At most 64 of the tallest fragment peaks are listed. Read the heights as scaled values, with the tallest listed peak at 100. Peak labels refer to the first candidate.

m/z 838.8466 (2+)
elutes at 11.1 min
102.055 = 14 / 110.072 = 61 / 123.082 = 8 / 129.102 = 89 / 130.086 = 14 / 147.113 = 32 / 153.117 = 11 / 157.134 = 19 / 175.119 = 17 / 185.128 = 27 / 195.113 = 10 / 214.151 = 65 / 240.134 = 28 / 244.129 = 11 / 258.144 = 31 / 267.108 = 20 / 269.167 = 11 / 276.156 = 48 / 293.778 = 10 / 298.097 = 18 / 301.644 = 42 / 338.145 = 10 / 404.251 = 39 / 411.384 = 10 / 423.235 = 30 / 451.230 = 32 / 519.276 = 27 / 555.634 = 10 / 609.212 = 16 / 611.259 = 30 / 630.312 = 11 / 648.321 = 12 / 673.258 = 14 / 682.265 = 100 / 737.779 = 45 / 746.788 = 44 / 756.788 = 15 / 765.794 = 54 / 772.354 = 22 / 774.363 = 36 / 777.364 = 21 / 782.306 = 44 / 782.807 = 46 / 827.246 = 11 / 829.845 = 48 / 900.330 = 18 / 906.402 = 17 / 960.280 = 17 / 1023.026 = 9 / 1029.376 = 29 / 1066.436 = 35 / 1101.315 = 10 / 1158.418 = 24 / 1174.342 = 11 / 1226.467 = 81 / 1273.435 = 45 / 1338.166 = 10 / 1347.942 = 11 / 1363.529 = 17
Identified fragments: 147.113 -> y1; 276.156 -> y2; 404.251 -> y3; 519.276 -> y4; 648.321 -> y5; 777.364 -> y6; 906.402 -> y7; 1066.436 -> y8; 1226.467 -> y9; 1363.529 -> y10; 682.265 -> y10²⁺; 746.788 -> y11²⁺; 782.306 -> y12²⁺; 185.128 -> b2; 451.230 -> b4; 611.259 -> b5; 900.330 -> b7; 1029.376 -> b8; 1158.418 -> b9; 1273.435 -> b10; 765.794 -> b12²⁺; 129.102 -> y1-H2O; 130.086 -> y1-NH3; 258.144 -> y2-H2O; 630.312 -> y5-H2O; 673.258 -> y10-H2O²⁺; 737.779 -> y11-H2O²⁺; 756.788 -> b12-H2O²⁺; 157.134 -> a2; 423.235 -> a4; 829.845 -> p-H2O²⁺; 244.129 -> int DK; 267.108 -> int EH; 298.097 -> int HC(+57.02); 338.145 -> int AEH; 102.055 -> imm E; 110.072 -> imm H; 782.807 -> y12²⁺ M+1
ID: LAEHC(+57.02)C(+57.02)EEEDKEK
Conf.: 0.99
Modifications: carbamidomethylation on C5 and carbamidomethylation on C6 | Formula: C66H105N19O28S2 | Precursor error: -1.9 ppm | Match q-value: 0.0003 | Neutral mass: 1675.679 Da | Residues whose order the peaks leave open: none

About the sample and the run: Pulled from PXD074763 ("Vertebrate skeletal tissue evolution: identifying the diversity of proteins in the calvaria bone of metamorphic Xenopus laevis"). Organism(s): Xenopus laevis. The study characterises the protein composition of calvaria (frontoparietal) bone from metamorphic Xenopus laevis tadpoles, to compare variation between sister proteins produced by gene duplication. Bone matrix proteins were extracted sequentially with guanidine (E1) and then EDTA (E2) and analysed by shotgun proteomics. Enzymatic digestion was performed using trypsin. For these measurements the instrument was Q Exactive HF-X and fragmentation was done by HCD.